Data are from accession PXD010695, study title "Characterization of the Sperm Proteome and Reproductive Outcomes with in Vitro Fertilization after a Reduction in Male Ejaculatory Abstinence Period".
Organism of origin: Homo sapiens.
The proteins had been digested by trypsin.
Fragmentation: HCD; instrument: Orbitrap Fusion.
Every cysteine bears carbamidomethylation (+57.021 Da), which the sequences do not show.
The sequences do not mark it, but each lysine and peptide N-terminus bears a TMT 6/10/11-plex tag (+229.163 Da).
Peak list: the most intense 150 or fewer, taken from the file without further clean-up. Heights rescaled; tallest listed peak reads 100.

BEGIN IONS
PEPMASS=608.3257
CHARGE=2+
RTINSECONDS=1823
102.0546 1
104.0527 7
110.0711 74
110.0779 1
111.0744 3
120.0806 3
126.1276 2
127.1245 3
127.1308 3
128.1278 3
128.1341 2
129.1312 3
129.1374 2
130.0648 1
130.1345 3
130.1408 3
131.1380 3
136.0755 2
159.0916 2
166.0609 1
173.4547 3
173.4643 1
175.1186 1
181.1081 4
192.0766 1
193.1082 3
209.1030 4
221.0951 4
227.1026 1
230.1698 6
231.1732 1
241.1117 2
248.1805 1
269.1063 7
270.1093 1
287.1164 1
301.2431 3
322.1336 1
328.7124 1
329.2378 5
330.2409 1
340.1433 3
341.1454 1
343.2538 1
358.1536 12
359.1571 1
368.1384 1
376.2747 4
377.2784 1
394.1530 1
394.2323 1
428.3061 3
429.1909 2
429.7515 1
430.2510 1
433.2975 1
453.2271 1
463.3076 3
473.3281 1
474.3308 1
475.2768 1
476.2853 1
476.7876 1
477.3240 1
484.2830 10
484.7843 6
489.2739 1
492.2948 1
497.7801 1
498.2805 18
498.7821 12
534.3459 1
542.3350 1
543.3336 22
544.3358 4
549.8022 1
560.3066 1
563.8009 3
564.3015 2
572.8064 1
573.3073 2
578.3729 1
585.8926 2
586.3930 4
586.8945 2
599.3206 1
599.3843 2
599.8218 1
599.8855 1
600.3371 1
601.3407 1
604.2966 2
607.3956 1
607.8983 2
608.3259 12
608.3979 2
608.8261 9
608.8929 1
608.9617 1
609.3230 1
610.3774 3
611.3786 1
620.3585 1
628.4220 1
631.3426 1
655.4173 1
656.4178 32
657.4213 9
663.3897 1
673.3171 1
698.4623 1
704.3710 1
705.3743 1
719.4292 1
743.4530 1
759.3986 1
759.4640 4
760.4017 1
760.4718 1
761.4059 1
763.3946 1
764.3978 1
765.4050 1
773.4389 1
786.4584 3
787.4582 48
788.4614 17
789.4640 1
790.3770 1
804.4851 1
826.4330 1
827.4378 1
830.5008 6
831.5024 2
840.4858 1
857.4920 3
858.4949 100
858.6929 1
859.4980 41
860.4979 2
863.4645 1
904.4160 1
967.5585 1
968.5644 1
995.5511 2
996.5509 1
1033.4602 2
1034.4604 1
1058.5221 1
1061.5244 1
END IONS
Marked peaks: 221.0951 y2 +MA | 358.1536 y3 +H | 429.1909 y4 +A | 673.3171 y6 +LM | 329.2378 b1 +V | 428.3061 b2 +V | 543.3336 b3 +D | 656.4178 b4 +L | 787.4582 b5 +M | 858.4949 b6 +A | 995.5511 b7 +H | 498.2805 b7^2+ | 563.8009 b8^2+ +M | 340.1433 y3-18 | 840.4858 b6-18 | 489.2739 b7-18^2+ | 301.2431 a1 | 628.4220 a4 | 759.4640 a5 | 830.5008 a6 | 967.5585 a7 | 599.3206 prec-18^2+ | 608.3259 prec^2+ | 181.1081 internal AH-28 | 209.1030 internal AH | 241.1117 internal HM-28 | 269.1063 internal HM | 453.2271 internal LMAH | 104.0527 M immonium | 110.0711 H immonium | 230.1698 tag ion | 126.1276 reporter | 127.1245 reporter | 127.1308 reporter | 128.1278 reporter | 128.1341 reporter | 129.1312 reporter | 129.1374 reporter | 130.1345 reporter | 130.1408 reporter | 131.1380 reporter | 111.0744 H immonium isotope | 231.1732 tag ion isotope | 270.1093 internal HM isotope | 330.2409 b1 isotope | 341.1454 y3-18 isotope | 359.1571 y3 isotope | 498.7821 b7^2+ isotope | 544.3358 b3 isotope | 564.3015 b8^2+ isotope | 599.8218 prec-18^2+ isotope | 608.8261 prec^2+ isotope | 609.3230 prec^2+ 2nd isotope | 657.4213 b4 isotope | 760.4718 a5 isotope | 788.4614 b5 isotope | 789.4640 b5 2nd isotope | 831.5024 a6 isotope | 859.4980 b6 isotope | 860.4979 b6 2nd isotope | 968.5644 a7 isotope | 996.5509 b7 isotope
Candidate sequences:
1. VVDLMAHMA - 99%
PTMs: only the fixed ones
Formula: C50[13C]4H91N12[15N]O14S2
Theoretical neutral mass: 1214.6354 Da
Precursor error: +1.2 ppm
Bond coverage: 8 of 8
From protein: Glyceraldehyde-3-phosphate dehydrogenase (GAPDH, P04406)
Position in protein: 324-332
Specificity: one end was not made by the enzyme